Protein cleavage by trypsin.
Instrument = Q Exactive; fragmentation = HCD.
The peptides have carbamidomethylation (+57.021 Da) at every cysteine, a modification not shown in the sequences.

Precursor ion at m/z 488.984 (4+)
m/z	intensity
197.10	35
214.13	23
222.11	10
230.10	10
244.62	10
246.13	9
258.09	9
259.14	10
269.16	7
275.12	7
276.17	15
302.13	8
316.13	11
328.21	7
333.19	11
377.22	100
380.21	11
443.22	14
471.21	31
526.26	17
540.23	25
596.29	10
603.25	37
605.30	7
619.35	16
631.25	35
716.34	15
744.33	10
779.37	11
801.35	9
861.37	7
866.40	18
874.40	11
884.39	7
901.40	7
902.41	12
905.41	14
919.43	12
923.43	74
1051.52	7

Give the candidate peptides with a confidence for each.
GRPCCIGTKGSCEITTR
How sure: near certain

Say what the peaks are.
b2-NH3 at 197.10 | b2 at 214.13 | internal PC-CO at 230.10 | internal PC at 258.09 | y2-NH3 at 259.14 | y2 at 276.17 | b5++ at 316.13 | y3 at 377.22 | a4 at 443.22 | b4 at 471.21 | y9++ at 526.26 | y11-H2O++ at 596.29 | a5 at 603.25 | y11++ at 605.30 | y5 at 619.35 | b5 at 631.25 | a6 at 716.34 | b6 at 744.33 | y6 at 779.37 | b7 at 801.35 | y7 at 866.40 | a8 at 874.40 | b8-H2O at 884.39 | b8 at 902.41 | y8-H2O at 905.41 | y8 at 923.43 | y9 at 1051.52

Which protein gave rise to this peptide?
Inactive rhomboid protein 2 (RHBDF2, Q6PJF5), residues 597 to 613.

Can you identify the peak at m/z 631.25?
Assignment for m/z 631.25: b5, i.e. the first 5 residues (GRPCC), charge 1+.

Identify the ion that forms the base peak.
The m/z 377.22 peak is y3, meaning the last 3 residues (TTR), charge 1+.

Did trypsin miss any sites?
1, C-terminal to K9.